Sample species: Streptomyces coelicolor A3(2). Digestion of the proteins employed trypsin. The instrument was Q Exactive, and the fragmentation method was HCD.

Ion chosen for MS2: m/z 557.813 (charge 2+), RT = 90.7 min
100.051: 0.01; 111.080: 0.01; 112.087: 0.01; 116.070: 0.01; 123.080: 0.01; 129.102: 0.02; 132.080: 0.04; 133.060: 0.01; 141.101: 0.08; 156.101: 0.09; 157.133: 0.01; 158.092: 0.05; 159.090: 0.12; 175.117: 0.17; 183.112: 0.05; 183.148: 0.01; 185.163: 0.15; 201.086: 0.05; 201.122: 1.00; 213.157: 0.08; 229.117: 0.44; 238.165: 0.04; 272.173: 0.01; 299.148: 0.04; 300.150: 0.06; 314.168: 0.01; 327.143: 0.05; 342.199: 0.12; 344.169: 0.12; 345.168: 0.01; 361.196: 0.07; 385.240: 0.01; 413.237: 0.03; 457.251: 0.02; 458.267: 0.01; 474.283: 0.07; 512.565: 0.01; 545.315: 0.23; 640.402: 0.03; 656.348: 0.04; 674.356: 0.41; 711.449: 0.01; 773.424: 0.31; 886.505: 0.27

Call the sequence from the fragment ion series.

The precursor ion (m/z 557.813, charge 2+) has a neutral mass of 1113.611 Da.

y series | from C-terminus | start H2O + H+ (19.018):
y1 175.117: +156.099 = R
y2 361.196: +186.079 = W
y3 474.283: +113.087 = L/I
y4 545.315: +71.032 = A
y5 674.356: +129.041 = E
y6 773.424: +99.068 = V
y7 886.505: +113.081 = L/I
Spacing between the final y ion and MH+: 228.11 = a gap (could be D + L/I, or E + V, in either order)

b ladder, read from the N-terminal end, beginning with a proton (1.007):
b2 229.117: +228.110 = a gap (could be D + L/I, or E + V, or M + P, in either order)
b3 342.199: +113.082 = L/I

Reading, N- to C-terminus: [228.110]LVEALWR (unresolved stretches are given as masses). L is written for L/I.

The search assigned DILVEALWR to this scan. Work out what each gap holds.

DI weighs 228.111, for the gap of 228.110.
Peptide mass: 1113.618 Da (calculated).

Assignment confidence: 0.99
Assigned peaks:
175.117  y1
361.196  y2
474.283  y3
545.315  y4
674.356  y5
773.424  y6
886.505  y7
229.117  b2
342.199  b3
158.092  y1-NH3
344.169  y2-NH3
457.251  y3-NH3
656.348  y5-H2O
201.122  a2
185.163  internal-LV-CO
201.086  internal-EA
213.157  internal-LV
314.168  internal-EAL
413.237  internal-LVEA
112.087  imm. R-NH3
159.090  imm. W